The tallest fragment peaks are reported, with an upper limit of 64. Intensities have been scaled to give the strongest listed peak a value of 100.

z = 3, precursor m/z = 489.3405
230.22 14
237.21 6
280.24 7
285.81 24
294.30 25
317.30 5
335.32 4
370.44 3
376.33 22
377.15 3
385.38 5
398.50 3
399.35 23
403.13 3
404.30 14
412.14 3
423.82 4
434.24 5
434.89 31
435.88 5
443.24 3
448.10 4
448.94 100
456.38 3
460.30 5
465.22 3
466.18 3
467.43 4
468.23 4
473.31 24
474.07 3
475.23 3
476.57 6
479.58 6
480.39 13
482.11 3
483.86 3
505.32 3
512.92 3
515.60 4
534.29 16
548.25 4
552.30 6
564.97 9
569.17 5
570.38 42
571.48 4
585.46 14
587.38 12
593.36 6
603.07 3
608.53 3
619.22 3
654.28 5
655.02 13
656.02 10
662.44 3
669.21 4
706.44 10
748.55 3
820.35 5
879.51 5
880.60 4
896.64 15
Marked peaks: y(1) = 376.33; y(2) = 473.31; y(3) = 570.38; y(3)++ = 285.81; y(4)++ = 335.32; b(1) = 587.38; b(1)++ = 294.30; b(3)++ = 399.35; b(4) = 896.64; b(4)++ = 448.94; y(1) iso1 = 377.15; y(3) iso1 = 571.48
Putative peptide: [TMT6plex]-K[TMT6plex]PLVPPK[TMT6plex], probable, 95%
Elemental formula: C62[13C]12H127N12[15N]3O14 | Monoisotopic mass: 1465.0001 Da | Precursor error: -0.3 ppm | Backbone bonds with an ion: 5 of 6 | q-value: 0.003 | Protein match: Amyloid beta A4 precursor protein-binding family B member 1-interacting protein (Apbb1ip, Q8R5A3) | Position in protein: 630-636 | Neutral mass: 1465.000 Da

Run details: Organisms in this study: Homo sapiens and Mus musculus. The study asks how the CTLH (GID) ubiquitin ligase complex, directed by YPEL5, eliminates RNA-regulatory proteins during late erythropoiesis. These runs are the 12 basic reversed-phase fractions of one TMT-multiplexed proteomics experiment on sorted blood reticulocytes, apparently comparing mice deficient in UBE2H or MAEA (CTLH pathway components) with controls. Sample details: material: sorted blood reticulocytes; method: TMT multiplexed, SPS-MS3 with FAIMS; fraction: BPRP fraction 10. Proteins were digested with trypsin. Fragmentation was carried out by CID. Fragment tolerance: 0.5 m/z.